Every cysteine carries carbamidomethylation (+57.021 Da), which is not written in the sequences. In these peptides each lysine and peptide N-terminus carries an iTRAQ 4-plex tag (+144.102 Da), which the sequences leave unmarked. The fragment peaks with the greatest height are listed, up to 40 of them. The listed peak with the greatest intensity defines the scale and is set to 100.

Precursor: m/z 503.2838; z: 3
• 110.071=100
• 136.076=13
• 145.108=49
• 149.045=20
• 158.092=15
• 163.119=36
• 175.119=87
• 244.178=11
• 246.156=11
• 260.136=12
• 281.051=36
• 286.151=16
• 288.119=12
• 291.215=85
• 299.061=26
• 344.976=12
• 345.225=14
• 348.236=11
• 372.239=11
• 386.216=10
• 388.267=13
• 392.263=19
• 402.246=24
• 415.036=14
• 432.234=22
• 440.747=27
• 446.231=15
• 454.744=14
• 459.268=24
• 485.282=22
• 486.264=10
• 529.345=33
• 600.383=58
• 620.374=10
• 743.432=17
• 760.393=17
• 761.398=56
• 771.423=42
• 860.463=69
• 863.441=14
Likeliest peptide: RLENNHAQLLR, 0.90
Chemical formula: C61[13C]3H110N23[15N]O18; Monoisotopic mass: 1506.8501 Da; Cleavages seen: 4 of 10; Protein match: Caveolae-associated protein 2 (Cavin2, Q63918); Species: Mus musculus
Fragment annotation: imm. H = 110.07; whole tag = 145.11; y1-NH3 = 158.09; y1 = 175.12; b5^2 = 386.22; b6-NH3^2 = 446.23; b6^2 = 454.74; y4 = 529.35; y5 = 600.38; a5 = 743.43; b5 = 771.42

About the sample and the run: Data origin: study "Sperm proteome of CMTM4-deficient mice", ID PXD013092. The sample comes from Mus musculus. Sample details: material: sperm; itraq mix: Cmtm4 knockout and wild type. Enzymatic digestion was performed using trypsin. Instrument of acquisition: Q Exactive.